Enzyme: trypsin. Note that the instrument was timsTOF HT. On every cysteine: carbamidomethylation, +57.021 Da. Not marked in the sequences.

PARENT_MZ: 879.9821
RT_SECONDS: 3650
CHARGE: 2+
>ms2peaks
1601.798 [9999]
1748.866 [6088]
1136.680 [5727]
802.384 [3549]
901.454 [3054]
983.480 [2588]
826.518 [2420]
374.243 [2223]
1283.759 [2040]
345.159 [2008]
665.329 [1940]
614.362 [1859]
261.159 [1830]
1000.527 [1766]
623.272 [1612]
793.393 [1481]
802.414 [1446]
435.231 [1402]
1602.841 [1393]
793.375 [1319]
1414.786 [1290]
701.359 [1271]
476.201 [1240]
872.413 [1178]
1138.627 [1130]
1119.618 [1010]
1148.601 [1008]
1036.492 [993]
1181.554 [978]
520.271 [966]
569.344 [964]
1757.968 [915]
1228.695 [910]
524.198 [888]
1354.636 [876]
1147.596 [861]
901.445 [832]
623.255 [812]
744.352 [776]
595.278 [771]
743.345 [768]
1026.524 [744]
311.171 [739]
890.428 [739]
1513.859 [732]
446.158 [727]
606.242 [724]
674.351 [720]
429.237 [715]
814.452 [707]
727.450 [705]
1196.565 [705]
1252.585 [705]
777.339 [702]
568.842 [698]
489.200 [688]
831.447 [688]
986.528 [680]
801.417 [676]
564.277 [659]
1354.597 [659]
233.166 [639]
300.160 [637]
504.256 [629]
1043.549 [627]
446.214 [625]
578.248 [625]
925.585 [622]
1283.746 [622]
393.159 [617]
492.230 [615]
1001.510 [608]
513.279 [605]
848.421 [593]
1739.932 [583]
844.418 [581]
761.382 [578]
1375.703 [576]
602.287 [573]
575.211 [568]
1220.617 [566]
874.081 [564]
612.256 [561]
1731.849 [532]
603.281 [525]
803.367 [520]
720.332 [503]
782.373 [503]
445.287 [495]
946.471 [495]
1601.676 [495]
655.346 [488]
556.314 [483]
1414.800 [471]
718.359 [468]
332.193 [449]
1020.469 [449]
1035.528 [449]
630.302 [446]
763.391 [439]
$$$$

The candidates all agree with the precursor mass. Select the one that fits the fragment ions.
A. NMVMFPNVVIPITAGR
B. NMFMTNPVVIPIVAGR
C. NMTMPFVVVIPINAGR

A.

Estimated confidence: 99%
Identified fragments: 345.159 is b(3); 476.201 is b(4); 568.842 is y(11)^2; 569.344 is y(11)^2 isotope; 595.278 is a(5); 606.242 is b(5)-NH3; 614.362 is y(6); 623.272 is b(5); 720.332 is b(6); 727.450 is y(7); 814.452 is y(15)-NH3^2; 826.518 is y(8); 925.585 is y(9); 1136.680 is y(11); 1283.746 is y(12); 1414.786 is y(13); 1513.859 is y(14)
Probable second peptide in the scan: FLLADNSEFPEDLFVVHTEYPR, charge 3, m/z 880.10; its peaks: 261.159 is b(2); 374.243 is b(3); 564.277 is y(4); 665.329 is y(5); 674.351 is b(6); 761.382 is b(7); 802.384 is y(6); 890.428 is b(8); 901.454 is y(7); 1000.527 is y(8); 1147.596 is y(9); 1375.703 is y(11); 1601.798 is y(13); 1748.866 is y(14)